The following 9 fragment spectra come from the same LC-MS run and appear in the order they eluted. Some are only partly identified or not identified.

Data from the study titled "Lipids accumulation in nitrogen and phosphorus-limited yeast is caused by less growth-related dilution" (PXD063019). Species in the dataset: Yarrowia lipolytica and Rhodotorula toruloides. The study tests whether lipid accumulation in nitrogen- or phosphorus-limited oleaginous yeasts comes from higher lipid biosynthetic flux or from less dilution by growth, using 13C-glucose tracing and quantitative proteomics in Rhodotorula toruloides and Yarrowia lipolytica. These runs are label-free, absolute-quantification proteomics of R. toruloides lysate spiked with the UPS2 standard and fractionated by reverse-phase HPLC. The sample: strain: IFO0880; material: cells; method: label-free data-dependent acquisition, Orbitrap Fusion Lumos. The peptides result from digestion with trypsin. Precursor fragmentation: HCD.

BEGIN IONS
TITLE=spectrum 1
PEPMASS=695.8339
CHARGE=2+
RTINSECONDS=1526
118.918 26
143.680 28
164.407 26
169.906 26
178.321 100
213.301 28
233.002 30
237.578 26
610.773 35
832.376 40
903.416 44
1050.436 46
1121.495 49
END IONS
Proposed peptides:
#1 GIVAM[+15.9949]ANSGPDTNK (strong)
Matched peaks: 610.773 is y12^2; 832.376 is y8; 903.416 is y9; 1050.436 is y10; 1121.495 is y11

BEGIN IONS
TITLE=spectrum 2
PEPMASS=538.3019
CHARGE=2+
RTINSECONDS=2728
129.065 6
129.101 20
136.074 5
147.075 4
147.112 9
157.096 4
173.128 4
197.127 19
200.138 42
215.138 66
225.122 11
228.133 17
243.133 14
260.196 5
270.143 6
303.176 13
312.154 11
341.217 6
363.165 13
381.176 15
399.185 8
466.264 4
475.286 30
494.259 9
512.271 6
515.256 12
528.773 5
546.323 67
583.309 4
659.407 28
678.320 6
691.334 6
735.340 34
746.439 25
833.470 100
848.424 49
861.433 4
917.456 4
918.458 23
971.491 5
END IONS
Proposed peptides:
#1 EISSLASQIK (very strong)
Matched peaks: 129.101 is y1-18; 147.112 is y1; 215.138 is a2; 225.122 is b2-18; 243.133 is b2; 260.196 is y2; 312.154 is b3-18; 399.185 is b4-18; 475.286 is y4; 512.271 is b5-18; 546.323 is y5; 583.309 is b6-18; 659.407 is y6; 746.439 is y7; 833.470 is y8

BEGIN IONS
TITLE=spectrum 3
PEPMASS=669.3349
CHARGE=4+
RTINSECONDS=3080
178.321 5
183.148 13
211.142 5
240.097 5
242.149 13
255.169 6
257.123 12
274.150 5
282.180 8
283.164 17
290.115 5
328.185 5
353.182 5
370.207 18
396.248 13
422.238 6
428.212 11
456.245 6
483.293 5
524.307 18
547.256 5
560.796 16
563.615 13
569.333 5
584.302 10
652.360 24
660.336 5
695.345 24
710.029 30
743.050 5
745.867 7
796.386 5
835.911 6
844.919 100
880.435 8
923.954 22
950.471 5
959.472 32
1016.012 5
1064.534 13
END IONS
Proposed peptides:
#1 ASSMAVPIASAPTTPGDHEERPPLSR (strong)
Matched peaks: 183.148 is int. PI-28; 211.142 is int. PI; 282.180 is int. PIA; 290.115 is int. SMA; 547.256 is b6; 560.796 is y9^2; 563.615 is y15^3; 569.333 is y5; 695.345 is y12^2; 710.029 is y20^3; 743.050 is y21^3; 745.867 is y13^2; 796.386 is y14^2; 835.911 is y15-18^2; 844.919 is y15^2; 880.435 is y16^2; 923.954 is y17^2; 950.471 is y18-18^2; 959.472 is y18^2; 1016.012 is y19^2; 1064.534 is y20^2

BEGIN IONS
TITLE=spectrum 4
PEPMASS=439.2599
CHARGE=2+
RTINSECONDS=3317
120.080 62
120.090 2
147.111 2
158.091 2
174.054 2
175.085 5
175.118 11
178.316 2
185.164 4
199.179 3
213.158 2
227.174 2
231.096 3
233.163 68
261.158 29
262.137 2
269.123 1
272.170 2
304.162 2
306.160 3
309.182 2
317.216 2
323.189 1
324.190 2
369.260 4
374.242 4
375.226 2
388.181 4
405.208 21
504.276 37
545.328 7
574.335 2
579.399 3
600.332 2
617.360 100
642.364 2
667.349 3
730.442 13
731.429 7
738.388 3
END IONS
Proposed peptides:
#1 FLLVTER (strong)
Matched peaks: 120.080 is imm. F; 158.091 is y1-17; 175.118 is y1; 185.164 is int. LV-28; 199.179 is int. LL-28; 213.158 is int. LV; 227.174 is int. LL; 231.096 is int. TE; 233.163 is a2; 261.158 is b2; 304.162 is y2; 309.182 is y5^2; 374.242 is b3; 388.181 is y3-17; 405.208 is y3; 504.276 is y4; 600.332 is y5-17; 617.360 is y5; 730.442 is y6

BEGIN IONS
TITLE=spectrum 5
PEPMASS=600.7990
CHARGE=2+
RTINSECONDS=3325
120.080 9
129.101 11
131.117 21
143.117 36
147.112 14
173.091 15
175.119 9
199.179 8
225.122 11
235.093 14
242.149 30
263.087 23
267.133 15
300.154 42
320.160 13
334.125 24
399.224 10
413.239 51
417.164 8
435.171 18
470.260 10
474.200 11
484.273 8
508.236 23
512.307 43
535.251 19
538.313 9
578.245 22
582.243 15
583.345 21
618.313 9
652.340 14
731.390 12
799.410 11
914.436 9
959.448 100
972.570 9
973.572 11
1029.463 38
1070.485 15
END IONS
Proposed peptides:
#1 LQC[+125.0477]IDQLDK (strong)
Matched peaks: 129.101 is y1-18; 147.112 is y1; 225.122 is b2-17; 242.149 is b2; 470.260 is int. IDQL; 535.251 is y8-18^2; 618.313 is y5; 731.390 is y6; 959.448 is y7; 1070.485 is y8-17
Apparently also in the isolation window: GIDDFNTYVR [z=2] - 175.119 is y1; 652.340 is y5; 799.410 is y6; 914.436 is y7; 1029.463 is y8

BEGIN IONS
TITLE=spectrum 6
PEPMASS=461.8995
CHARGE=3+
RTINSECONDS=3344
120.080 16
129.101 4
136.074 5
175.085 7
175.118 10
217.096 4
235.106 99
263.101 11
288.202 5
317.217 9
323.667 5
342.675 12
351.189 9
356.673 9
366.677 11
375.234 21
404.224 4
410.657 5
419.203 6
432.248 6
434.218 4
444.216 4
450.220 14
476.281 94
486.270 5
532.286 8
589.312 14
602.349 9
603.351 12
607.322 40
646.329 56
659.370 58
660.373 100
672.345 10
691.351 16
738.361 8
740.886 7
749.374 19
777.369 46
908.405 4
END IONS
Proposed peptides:
#1 FRDLNMMTSLR (very strong)
Matched peaks: 120.080 is imm. F; 175.118 is y1; 288.202 is y2; 323.667 is b5^2; 375.234 is y3; 419.203 is b3; 476.281 is y4; 532.286 is b4; 589.312 is y5-18; 607.322 is y5; 646.329 is b5; 738.361 is y6; 749.374 is a6; 777.369 is b6; 908.405 is b7

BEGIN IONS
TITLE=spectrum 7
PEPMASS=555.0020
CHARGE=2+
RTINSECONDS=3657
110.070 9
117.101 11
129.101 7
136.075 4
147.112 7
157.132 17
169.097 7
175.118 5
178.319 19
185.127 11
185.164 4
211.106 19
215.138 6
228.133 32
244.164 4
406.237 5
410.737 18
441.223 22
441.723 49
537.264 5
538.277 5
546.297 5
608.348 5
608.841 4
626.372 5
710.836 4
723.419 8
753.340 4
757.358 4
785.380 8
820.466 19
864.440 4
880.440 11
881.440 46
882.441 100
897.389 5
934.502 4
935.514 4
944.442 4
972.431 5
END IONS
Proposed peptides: no reliable match

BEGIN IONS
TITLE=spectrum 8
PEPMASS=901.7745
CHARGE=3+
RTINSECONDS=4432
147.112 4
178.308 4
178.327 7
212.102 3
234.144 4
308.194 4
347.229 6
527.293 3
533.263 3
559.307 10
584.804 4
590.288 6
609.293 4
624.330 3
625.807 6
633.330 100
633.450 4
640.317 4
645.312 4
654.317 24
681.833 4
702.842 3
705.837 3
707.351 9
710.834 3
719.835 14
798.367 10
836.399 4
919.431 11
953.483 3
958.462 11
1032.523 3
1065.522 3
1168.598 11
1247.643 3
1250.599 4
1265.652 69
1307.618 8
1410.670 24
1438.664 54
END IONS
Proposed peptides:
#1 GGAGGRPGGMPGLGGAGMPPLGPGGMPDLSK (strong)
Matched peaks: 147.112 is y1; 212.102 is int. PGG; 234.144 is y2; 308.194 is int. PPL; 347.229 is y3; 533.263 is b13^2; 559.307 is y5; 584.804 is y12^2; 590.288 is b15^2; 624.330 is y13-18^2; 625.807 is b16^2; 633.330 is y13^2; 645.312 is b17-18^2; 654.317 is b17^2; 710.834 is b18-18^2; 719.835 is b18^2; 798.367 is b10; 953.483 is y21^2; 958.462 is y10; 1065.522 is b13; 1168.598 is y12; 1247.643 is y13-18; 1250.599 is b16; 1265.652 is y13; 1307.618 is b17; 1410.670 is a18; 1438.664 is b18

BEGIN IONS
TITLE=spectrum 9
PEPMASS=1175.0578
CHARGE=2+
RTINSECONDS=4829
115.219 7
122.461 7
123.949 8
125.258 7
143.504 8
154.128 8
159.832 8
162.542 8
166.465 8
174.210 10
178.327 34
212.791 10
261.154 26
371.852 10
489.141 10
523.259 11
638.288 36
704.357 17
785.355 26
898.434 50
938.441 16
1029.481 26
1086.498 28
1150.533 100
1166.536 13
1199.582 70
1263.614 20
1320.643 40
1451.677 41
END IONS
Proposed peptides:
#1 SANIHDFIMGLPDAYNTEVGGK (strong)
Matched peaks: 261.154 is y3; 523.259 is b5; 638.288 is b6; 704.357 is y7; 785.355 is b7; 898.434 is b8; 1029.481 is b9; 1086.498 is b10; 1150.533 is y11; 1166.536 is prec-17^2; 1199.582 is b11; 1263.614 is y12; 1320.643 is y13; 1451.677 is y14